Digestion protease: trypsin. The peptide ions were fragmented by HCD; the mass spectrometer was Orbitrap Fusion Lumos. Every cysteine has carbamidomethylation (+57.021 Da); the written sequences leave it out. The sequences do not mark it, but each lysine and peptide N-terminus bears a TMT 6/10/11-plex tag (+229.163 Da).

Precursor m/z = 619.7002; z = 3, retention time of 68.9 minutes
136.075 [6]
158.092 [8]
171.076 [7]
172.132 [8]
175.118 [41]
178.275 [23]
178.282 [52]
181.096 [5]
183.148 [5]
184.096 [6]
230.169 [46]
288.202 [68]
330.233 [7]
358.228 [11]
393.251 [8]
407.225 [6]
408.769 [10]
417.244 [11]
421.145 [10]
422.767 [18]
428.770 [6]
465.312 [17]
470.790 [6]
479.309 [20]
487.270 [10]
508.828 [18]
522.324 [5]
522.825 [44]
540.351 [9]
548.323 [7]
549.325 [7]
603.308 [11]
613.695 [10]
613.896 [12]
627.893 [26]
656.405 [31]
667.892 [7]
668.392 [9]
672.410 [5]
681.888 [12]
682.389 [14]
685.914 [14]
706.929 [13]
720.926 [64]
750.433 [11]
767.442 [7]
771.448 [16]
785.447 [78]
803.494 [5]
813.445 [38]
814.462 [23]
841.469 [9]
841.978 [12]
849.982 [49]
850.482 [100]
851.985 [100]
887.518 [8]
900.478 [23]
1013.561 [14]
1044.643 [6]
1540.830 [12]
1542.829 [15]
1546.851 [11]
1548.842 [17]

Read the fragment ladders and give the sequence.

Neutral precursor mass: 1856.079 Da, from m/z 619.7002 at charge 3+.

y-ion ladder, read starting at the C-terminus, from H2O plus a proton (19.018):
y1 175.118: +156.100 = R
y2 288.202: +113.084 = L/I
y3 417.244: +129.042 = E
y 603.308: +186.064 = possibly W, or A + D, or E + G (order not shown)
y 813.445: +210.137 = possibly L/I + P (order not shown)
y 900.478: +87.033 = S
y 1013.561: +113.083 = L/I
End of the y ladder to MH+: 843.53 = an unassigned stretch

In the b series, reading runs from the N-terminus and begins at a proton (1.007):
b1 358.228: +357.221 = Q with the terminal +229.16
b2 487.270: +129.042 = E
b 1044.643: +557.373 = an unassigned stretch

Between the cleavages of b 487.270 and y 1013.561, by the precursor mass: 357.26 = K(+229.16)

Partial sequence: QEKLS<gap 210.137><gap 186.064>ELR. L = Leu or Ile.

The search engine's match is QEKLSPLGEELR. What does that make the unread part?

- PL: calculated 210.137, observed 210.137
- GE: calculated 186.064, observed 186.064
Calculated mass 1856.077 Da; observed 1856.079 Da.

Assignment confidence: 0.99
Labelled peaks: 158.092 y1-NH3, 175.118 y1, 230.169 intact tag, 288.202 y2, 330.233 a1, 358.228 b1, 407.225 y7 2+, 417.244 y3, 422.767 b3 2+, 479.309 b4 2+, 487.270 b2, 522.825 b5 2+, 603.308 y5, 613.695 parent-H2O 3+, 627.893 b7 2+, 656.405 b8 2+, 685.914 y10 2+, 720.926 b9 2+, 750.433 y11 2+, 785.447 b10 2+, 813.445 y7, 900.478 y8, 1013.561 y9, 1044.643 b5